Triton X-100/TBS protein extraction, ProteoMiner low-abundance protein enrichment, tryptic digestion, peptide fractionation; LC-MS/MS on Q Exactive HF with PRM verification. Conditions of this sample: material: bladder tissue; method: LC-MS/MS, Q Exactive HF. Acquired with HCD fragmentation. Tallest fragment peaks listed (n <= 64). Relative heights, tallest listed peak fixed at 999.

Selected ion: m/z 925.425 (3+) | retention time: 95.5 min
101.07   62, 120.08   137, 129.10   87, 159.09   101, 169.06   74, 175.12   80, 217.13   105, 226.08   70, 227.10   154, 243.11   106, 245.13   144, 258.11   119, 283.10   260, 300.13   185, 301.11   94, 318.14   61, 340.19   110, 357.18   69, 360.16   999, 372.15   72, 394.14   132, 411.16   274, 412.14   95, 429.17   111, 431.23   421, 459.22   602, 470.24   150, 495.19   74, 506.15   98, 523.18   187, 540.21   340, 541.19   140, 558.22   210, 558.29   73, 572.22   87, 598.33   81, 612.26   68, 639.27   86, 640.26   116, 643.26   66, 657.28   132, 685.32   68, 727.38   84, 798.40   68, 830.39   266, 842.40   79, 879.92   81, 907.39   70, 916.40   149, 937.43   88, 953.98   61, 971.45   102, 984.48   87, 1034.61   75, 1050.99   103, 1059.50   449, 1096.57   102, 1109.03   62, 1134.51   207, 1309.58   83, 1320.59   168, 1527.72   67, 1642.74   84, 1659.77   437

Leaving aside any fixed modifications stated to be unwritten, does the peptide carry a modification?
No, nothing to report.

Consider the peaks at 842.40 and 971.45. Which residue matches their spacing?
The gap is 129.05, which matches glutamate (E), residue mass 129.04.

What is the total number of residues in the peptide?
23 residues.

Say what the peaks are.
470.24 -> y4, 598.33 -> y5, 727.38 -> y6, 842.40 -> y7, 971.45 -> y8, 1134.51 -> y9, 1320.59 -> y10, 1659.77 -> y13, 830.39 -> y13(2+), 879.92 -> y14(2+), 937.43 -> y15(2+), 1059.50 -> y17(2+), 1109.03 -> y18(2+), 301.11 -> b3, 429.17 -> b4, 558.22 -> b5, 657.28 -> b6, 1642.74 -> y13-NH3, 1050.99 -> y17-NH3(2+), 169.06 -> b2-H2O, 283.10 -> b3-H2O, 411.16 -> b4-H2O, 412.14 -> b4-NH3, 540.21 -> b5-H2O, 541.19 -> b5-NH3, 639.27 -> b6-H2O, 640.26 -> b6-NH3, 217.13 -> int(PF-CO), 227.10 -> int(PE), 243.11 -> int(NQ), 245.13 -> int(PF), 258.11 -> int(QE), 300.13 -> int(GNQ), 340.19 -> int(PEL), 357.18 -> int(QEV), 360.16 -> int(PFD), 372.15 -> int(NQE), 459.22 -> int(VPFD), 685.32 -> int(PFDVPE), 101.07 -> imm(Q), 120.08 -> imm(F), 159.09 -> imm(W)

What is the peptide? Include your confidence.
  EGNQEVPFDVPELWYEDEKHSLN [near certain]

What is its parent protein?
Leucine-rich PPR motif-containing protein, mitochondrial (LRPPRC, P42704), residues 1002 to 1024.

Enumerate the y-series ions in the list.
y4, y5, y6, y7, y8, y9, y10, y13, y14, y15, y17 and y18.

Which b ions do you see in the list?
b3, b4, b5 and b6.